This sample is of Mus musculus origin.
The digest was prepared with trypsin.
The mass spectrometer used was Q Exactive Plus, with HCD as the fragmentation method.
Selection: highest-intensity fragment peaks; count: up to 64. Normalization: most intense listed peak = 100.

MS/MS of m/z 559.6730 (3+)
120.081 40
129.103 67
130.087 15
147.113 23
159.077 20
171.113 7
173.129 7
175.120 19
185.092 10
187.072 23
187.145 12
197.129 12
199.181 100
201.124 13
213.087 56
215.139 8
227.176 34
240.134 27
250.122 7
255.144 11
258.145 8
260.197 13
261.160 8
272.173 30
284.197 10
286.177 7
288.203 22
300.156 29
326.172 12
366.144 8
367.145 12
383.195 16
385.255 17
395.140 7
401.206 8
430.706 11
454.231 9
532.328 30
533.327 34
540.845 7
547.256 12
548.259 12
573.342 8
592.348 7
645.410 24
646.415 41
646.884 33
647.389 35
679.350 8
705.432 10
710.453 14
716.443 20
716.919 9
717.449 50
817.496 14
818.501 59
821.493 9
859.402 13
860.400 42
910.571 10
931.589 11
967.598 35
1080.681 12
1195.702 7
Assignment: LLGTPDIGSISHLLIK, near certain, 99%
PTMs: none | Chemical formula: C77H133N19O22 | Calculated monoisotopic mass: 1675.9873 Da | Bonds covered: 11 of 15 | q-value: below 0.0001 | Stretches of unproven order: S9-I10, S11-L13
What each peak is:
y1-H2O: 129.103
y1-NH3: 130.087
y1: 147.113
y3^2+: 187.145
a2: 199.181
b2: 227.176
int(IGS-H2O): 240.134
int(IGS): 258.145
y2: 260.197
b3: 284.197
int(PDI): 326.172
int(PDIG): 383.195
y10-NH3^2+: 532.328
y10^2+: 540.845
y12^2+: 646.884
y12^2+ M+1: 647.389
y6: 710.453
y14-H2O^2+: 716.919
y8: 910.571
y9: 967.598
y10: 1080.681
y11: 1195.702